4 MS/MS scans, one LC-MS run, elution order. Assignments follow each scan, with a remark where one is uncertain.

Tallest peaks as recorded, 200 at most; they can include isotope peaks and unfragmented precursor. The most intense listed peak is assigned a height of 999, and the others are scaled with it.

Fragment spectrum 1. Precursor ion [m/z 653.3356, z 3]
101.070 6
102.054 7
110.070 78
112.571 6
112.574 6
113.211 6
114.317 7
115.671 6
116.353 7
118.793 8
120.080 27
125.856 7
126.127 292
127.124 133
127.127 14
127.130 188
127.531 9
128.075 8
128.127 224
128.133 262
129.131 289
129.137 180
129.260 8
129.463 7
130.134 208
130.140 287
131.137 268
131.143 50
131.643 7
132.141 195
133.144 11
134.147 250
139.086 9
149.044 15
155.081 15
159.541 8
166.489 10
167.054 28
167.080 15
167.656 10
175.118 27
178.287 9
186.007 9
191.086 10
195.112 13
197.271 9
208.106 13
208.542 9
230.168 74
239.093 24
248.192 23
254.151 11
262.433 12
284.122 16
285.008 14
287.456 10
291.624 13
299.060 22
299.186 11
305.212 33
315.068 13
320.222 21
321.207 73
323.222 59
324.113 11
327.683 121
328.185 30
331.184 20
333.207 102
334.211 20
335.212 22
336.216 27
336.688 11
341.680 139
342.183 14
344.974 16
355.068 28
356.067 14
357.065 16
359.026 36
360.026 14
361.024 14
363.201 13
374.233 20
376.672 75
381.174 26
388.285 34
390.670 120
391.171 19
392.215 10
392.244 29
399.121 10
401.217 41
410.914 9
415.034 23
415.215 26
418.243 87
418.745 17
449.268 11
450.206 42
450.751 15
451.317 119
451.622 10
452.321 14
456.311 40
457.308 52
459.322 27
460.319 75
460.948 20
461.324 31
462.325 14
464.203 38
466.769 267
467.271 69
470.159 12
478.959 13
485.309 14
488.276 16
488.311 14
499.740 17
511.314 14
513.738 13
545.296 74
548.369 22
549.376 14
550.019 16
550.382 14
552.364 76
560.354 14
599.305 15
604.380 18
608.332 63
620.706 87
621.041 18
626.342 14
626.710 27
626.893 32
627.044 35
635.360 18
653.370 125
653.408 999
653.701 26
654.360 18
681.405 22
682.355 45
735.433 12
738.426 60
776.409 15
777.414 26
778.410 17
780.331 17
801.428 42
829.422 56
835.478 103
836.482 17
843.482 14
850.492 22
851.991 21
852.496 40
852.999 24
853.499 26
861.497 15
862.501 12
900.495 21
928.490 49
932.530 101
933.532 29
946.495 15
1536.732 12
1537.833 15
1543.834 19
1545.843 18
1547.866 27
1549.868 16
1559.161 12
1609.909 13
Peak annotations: 451.317: y1, 552.364: y2, 681.405: y3, 738.426: y4, 835.478: y5, 418.243: y5 2+, 932.530: y6, 466.769: y6 2+, 780.331: b5, 390.670: b5 2+, 464.203: b6 2+, 513.738: b7 2+, 488.276: b3-H3PO4, 545.296: b4-H3PO4, 682.355: b5-H3PO4, 341.680: b5-H3PO4 2+, 829.422: b6-H3PO4, 415.215: b6-H3PO4 2+, 928.490: b7-H3PO4, 155.081: internal PG, 195.112: internal PP, 284.122: internal PGE, 381.174: internal PPGE, 102.054: imm E, 110.070: imm H, 120.080: imm F, 305.212: intact tag, 126.127: reporter, 127.124: reporter, 127.127: reporter, 127.130: reporter, 128.127: reporter, 128.133: reporter, 129.131: reporter, 129.137: reporter, 130.134: reporter, 130.140: reporter, 131.137: reporter, 131.143: reporter, 132.141: reporter, 133.144: reporter, 134.147: reporter, 342.183: b5-H3PO4 2+ M+1, 391.171: b5 2+ M+1, 418.745: y5 2+ M+1, 452.321: y1 M+1, 467.271: y6 2+ M+1, 836.482: y5 M+1, 933.532: y6 M+1
Peptide matches:
1. (+304.21)-S(+79.97)GGGHFVPPGETK(+304.21) (confidence 80%)

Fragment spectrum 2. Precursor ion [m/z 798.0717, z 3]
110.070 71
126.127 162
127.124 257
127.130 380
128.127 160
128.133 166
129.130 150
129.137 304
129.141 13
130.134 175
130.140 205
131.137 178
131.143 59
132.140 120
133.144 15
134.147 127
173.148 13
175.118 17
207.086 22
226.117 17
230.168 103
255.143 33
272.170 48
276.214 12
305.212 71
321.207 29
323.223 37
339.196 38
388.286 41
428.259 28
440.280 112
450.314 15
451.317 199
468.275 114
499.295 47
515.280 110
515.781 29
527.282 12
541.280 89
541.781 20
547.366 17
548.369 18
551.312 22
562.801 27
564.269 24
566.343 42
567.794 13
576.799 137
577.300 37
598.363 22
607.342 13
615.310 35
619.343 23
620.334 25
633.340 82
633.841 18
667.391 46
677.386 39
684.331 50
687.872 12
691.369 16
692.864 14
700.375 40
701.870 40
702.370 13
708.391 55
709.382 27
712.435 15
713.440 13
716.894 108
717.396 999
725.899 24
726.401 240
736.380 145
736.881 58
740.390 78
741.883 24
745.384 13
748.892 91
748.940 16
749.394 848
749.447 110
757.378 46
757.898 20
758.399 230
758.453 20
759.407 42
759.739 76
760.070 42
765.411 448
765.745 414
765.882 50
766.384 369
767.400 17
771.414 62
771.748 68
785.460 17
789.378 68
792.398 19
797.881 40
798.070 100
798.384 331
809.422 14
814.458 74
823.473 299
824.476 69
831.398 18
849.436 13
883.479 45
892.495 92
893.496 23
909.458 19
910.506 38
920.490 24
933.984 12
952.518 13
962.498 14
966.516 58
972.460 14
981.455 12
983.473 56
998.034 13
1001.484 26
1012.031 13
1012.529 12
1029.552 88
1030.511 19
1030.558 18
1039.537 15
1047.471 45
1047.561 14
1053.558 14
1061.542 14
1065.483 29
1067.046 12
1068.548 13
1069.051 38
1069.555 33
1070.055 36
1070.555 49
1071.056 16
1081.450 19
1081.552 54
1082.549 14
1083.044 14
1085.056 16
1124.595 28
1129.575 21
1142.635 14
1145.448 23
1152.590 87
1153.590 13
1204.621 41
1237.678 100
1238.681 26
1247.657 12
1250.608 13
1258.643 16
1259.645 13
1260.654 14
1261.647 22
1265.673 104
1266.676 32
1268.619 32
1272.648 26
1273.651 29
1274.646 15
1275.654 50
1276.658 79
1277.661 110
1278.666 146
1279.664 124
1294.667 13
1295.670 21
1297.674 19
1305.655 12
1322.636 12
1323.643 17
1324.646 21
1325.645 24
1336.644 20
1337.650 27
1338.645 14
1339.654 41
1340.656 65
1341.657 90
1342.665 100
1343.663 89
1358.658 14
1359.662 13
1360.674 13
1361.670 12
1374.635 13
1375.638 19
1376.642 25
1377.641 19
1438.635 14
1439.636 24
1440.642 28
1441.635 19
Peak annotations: 175.118: y1, 272.170: y2, 428.259: y4, 499.295: y5, 598.363: y6, 823.473: y8, 564.269: y10 2+, 677.386: b3, 339.196: b3 2+, 952.518: b6, 1081.552: b7, 541.280: b7 2+, 1152.590: b8, 576.799: b8 2+, 1265.673: b9, 633.340: b9 2+, 701.870: b10 2+, 255.143: y2-NH3, 892.495: y9-H3PO4, 972.460: y9-H2O, 1029.552: y10-H3PO4, 515.280: y10-H3PO4 2+, 1142.635: y11-H3PO4, 607.342: y12-H3PO4 2+, 809.422: y16-H3PO4 2+, 567.794: b8-H2O 2+, 1247.657: b9-H2O, 692.864: b10-H2O 2+, 736.380: b11-H3PO4 2+, 933.984: b15-H3PO4 2+, 962.498: b16-H3PO4 2+, 1012.031: b17-H3PO4 2+, 1053.558: a7, 1124.595: a8, 1237.678: a9, 765.411: prec-H3PO4 3+, 792.398: prec-NH3 3+, 798.070: prec 3+, 110.070: imm H, 305.212: intact tag, 126.127: reporter, 127.124: reporter, 127.130: reporter, 128.127: reporter, 128.133: reporter, 129.130: reporter, 129.137: reporter, 129.141: reporter, 130.134: reporter, 130.140: reporter, 131.137: reporter, 131.143: reporter, 132.140: reporter, 133.144: reporter, 134.147: reporter, 515.781: y10-H3PO4 2+ M+1, 541.781: b7 2+ M+1, 577.300: b8 2+ M+1, 633.841: b9 2+ M+1, 702.370: b10 2+ M+1, 736.881: b11-H3PO4 2+ M+1, 765.745: prec-H3PO4 3+ M+1, 824.476: y8 M+1, 893.496: y9-H3PO4 M+1, 1012.529: b17-H3PO4 2+ M+1, 1030.558: y10-H3PO4 M+1, 1082.549: b7 M+1, 1153.590: b8 M+1, 1238.681: a9 M+1, 1266.676: b9 M+1
Peptide matches:
1. (+304.21)-RTDGFAEAIHS(+79.97)PQVAGVPR (confidence 99%)

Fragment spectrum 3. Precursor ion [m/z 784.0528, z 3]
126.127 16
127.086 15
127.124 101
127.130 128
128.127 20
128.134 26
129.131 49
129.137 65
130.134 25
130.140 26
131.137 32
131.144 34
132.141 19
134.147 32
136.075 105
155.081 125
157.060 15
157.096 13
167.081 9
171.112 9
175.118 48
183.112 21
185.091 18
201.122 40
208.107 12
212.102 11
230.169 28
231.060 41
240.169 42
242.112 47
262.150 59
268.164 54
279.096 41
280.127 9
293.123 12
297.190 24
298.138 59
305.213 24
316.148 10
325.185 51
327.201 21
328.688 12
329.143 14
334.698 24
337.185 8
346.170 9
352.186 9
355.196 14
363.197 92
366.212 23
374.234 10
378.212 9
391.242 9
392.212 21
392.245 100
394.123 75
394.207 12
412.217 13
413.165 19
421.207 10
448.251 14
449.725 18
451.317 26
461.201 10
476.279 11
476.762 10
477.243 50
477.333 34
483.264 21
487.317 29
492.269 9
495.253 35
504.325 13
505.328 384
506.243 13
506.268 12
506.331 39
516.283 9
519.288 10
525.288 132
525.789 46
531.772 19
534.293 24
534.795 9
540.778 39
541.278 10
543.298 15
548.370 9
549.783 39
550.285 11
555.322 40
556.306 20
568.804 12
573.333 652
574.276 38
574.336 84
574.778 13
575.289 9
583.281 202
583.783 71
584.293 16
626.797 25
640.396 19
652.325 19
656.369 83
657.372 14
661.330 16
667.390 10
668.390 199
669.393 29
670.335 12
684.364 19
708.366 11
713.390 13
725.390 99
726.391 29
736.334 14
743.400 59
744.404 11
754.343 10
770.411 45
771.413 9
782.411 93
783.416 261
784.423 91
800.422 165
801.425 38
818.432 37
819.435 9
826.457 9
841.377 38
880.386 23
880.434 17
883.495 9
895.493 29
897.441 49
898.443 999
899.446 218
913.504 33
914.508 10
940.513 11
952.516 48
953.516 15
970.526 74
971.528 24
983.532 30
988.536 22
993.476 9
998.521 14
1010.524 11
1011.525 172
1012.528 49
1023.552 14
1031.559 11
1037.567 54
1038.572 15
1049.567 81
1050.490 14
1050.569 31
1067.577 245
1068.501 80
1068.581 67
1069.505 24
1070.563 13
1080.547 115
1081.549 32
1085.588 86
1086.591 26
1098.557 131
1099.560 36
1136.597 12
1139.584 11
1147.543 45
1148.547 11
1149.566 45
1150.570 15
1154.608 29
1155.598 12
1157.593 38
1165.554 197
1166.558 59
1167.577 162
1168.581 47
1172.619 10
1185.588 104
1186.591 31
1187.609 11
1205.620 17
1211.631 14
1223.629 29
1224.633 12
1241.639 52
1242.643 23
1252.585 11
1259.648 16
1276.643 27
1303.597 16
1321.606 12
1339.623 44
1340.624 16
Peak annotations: 175.118: y1, 262.150: y2, 363.197: y3, 476.279: y4, 573.333: y5, 754.343: y6, 841.377: y7, 506.243: y9 2+, 1068.501: y10, 1165.554: y11, 583.281: y11 2+, 1252.585: y12, 626.797: y12 2+, 1339.623: y13, 392.245: b1, 505.328: b2, 668.390: b3, 898.443: b5, 1011.525: b6, 1098.557: b7, 1185.588: b8, 346.170: y3-NH3, 555.322: y5-H2O, 556.306: y5-NH3, 656.369: y6-H3PO4, 736.334: y6-H2O, 328.688: y6-H3PO4 2+, 743.400: y7-H3PO4, 800.422: y8-H3PO4, 880.386: y8-H2O, 913.504: y9-H3PO4, 993.476: y9-H2O, 970.526: y10-H3PO4, 1050.490: y10-H2O, 1067.577: y11-H3PO4, 1147.543: y11-H2O, 534.293: y11-H3PO4 2+, 574.276: y11-H2O 2+, 1154.608: y12-H3PO4, 1241.639: y13-H3PO4, 1321.606: y13-H2O, 487.317: b2-H2O, 880.434: b5-H2O, 1080.547: b7-H2O, 1167.577: b8-H2O, 477.333: a2, 640.396: a3, 983.532: a6, 1070.563: a7, 1157.593: a8, 127.086: internal PG-CO, 155.081: internal PG, 157.096: internal SP-CO, 167.081: internal SP-H2O, 171.112: internal GL, 183.112: internal IS-H2O, 185.091: internal SP, 201.122: internal IS, 231.060: internal DD, 242.112: internal SPG, 268.164: internal PGL, 279.096: internal YD, 298.138: internal DIS-H2O, 316.148: internal DIS, 325.185: internal PGLG, 329.143: internal SSPG, 355.196: internal SPGL, 394.123: internal YDD, 412.217: internal PGLGS, 136.075: imm Y, 305.213: intact tag, 126.127: reporter, 127.124: reporter, 127.130: reporter, 128.127: reporter, 128.134: reporter, 129.131: reporter, 129.137: reporter, 130.134: reporter, 130.140: reporter, 131.137: reporter, 131.144: reporter, 132.141: reporter, 134.147: reporter, 506.331: b2 M+1, 534.795: y11-H3PO4 2+ M+1, 574.336: y5 M+1, 574.778: y11-H2O 2+ M+1, 583.783: y11 2+ M+1, 657.372: y6-H3PO4 M+1, 669.393: b3 M+1, 744.404: y7-H3PO4 M+1, 801.425: y8-H3PO4 M+1, 899.446: b5 M+1, 914.508: y9-H3PO4 M+1, 971.528: y10-H3PO4 M+1, 1012.528: b6 M+1, 1068.581: y11-H3PO4 M+1, 1069.505: y10 M+1, 1081.549: b7-H2O M+1, 1099.560: b7 M+1, 1148.547: y11-H2O M+1, 1166.558: y11 M+1, 1168.581: b8-H2O M+1, 1186.591: b8 M+1, 1242.643: y13-H3PO4 M+1, 1340.624: y13 M+1
Peptide matches:
1. (+304.21)-SIYDDISSPGLGST(+79.97)PLTSR (confidence 95%)

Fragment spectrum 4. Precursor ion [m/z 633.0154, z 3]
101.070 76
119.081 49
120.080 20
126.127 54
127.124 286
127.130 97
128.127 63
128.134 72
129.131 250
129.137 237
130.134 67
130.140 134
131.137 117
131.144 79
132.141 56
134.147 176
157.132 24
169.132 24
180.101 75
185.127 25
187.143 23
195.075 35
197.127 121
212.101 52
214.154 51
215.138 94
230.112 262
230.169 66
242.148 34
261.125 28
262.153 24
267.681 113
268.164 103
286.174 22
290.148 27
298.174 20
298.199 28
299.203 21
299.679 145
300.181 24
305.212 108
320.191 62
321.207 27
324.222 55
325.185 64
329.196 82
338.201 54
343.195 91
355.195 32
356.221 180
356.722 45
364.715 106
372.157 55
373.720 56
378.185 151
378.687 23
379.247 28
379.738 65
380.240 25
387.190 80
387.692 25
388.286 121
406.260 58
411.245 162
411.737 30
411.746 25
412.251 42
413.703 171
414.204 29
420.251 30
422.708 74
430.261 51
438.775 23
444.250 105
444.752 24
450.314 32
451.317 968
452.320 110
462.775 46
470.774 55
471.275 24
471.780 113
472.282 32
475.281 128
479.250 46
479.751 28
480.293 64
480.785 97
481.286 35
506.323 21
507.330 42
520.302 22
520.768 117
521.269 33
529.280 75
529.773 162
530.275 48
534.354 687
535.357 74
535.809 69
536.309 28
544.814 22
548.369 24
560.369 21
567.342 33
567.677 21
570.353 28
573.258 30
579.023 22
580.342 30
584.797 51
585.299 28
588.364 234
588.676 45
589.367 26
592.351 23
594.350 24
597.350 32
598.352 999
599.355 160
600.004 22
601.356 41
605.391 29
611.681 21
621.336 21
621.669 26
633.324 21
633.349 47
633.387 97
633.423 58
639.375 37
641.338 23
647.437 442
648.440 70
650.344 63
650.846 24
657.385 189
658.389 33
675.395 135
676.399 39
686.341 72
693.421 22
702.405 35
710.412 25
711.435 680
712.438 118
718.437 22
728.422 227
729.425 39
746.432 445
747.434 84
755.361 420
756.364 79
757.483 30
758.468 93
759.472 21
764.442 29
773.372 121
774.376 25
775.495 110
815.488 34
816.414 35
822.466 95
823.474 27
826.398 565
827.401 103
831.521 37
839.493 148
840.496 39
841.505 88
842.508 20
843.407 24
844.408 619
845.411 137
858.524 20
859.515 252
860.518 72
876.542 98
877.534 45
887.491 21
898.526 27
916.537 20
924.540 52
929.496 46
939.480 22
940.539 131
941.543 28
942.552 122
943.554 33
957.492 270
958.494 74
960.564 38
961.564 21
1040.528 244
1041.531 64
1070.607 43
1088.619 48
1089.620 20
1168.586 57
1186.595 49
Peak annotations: 451.317: y1, 598.352: y2, 299.679: y2 2+, 711.435: y3, 356.221: y3 2+, 839.493: y4, 420.251: y4 2+, 940.539: y5, 470.774: y5 2+, 406.260: b1, 573.258: b2, 686.341: b3, 773.372: b4, 844.408: b5, 957.492: b6, 1186.595: b8, 534.354: y2-CH4SO, 580.342: y2-H2O, 267.681: y2-CH4SO 2+, 647.437: y3-CH4SO, 693.421: y3-H2O, 324.222: y3-CH4SO 2+, 775.495: y4-CH4SO, 822.466: y4-NH3, 411.737: y4-NH3 2+, 876.542: y5-CH4SO, 438.775: y5-CH4SO 2+, 597.350: y8-H2O 2+, 475.281: b2-H3PO4, 588.364: b3-H3PO4, 675.395: b4-H3PO4, 755.361: b4-H2O, 746.432: b5-H3PO4, 826.398: b5-H2O, 859.515: b6-H3PO4, 939.480: b6-H2O, 960.564: b7-H3PO4, 1040.528: b7-H2O, 1088.619: b8-H3PO4, 1168.586: b8-H2O, 816.414: a5, 929.496: a6, 611.681: prec-CH4SO 3+, 157.132: internal AL-CO, 185.127: internal AL, 187.143: internal LT-CO, 197.127: internal LT-H2O, 212.101: internal TQ-H2O, 214.154: internal QL-CO, 215.138: internal LT, 230.112: internal TQ, 242.148: internal QL, 261.125: internal LM(+15.99), 268.164: internal ALT-H2O, 286.174: internal ALT, 325.185: internal LTQ-H2O, 343.195: internal LTQ, 101.070: imm Q, 305.212: intact tag, 126.127: reporter, 127.124: reporter, 127.130: reporter, 128.127: reporter, 128.134: reporter, 129.131: reporter, 129.137: reporter, 130.134: reporter, 130.140: reporter, 131.137: reporter, 131.144: reporter, 132.141: reporter, 134.147: reporter, 300.181: y2 2+ M+1, 356.722: y3 2+ M+1, 452.320: y1 M+1, 471.275: y5 2+ M+1, 535.357: y2-CH4SO M+1, 589.367: b3-H3PO4 M+1, 599.355: y2 M+1, 648.440: y3-CH4SO M+1, 676.399: b4-H3PO4 M+1, 712.438: y3 M+1, 747.434: b5-H3PO4 M+1, 756.364: b4-H2O M+1, 774.376: b4 M+1, 823.474: y4-NH3 M+1, 827.401: b5-H2O M+1, 840.496: y4 M+1, 845.411: b5 M+1, 860.518: b6-H3PO4 M+1, 941.543: y5 M+1, 958.494: b6 M+1, 961.564: b7-H3PO4 M+1, 1041.531: b7-H2O M+1, 1089.620: b8-H3PO4 M+1
Peptide matches:
1. (+304.21)-TS(+79.97)LSALTQLM(+15.99)K(+304.21) (confidence 95%)

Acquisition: TMT-labelled peptides enriched for phosphopeptides (pS/pT/pY), fractionated, analysed by LC-MS with a 180 min gradient. Recorded for this sample: fraction: 7. The peptides come from proteins digested with trypsin. Fragment ions were generated by HCD.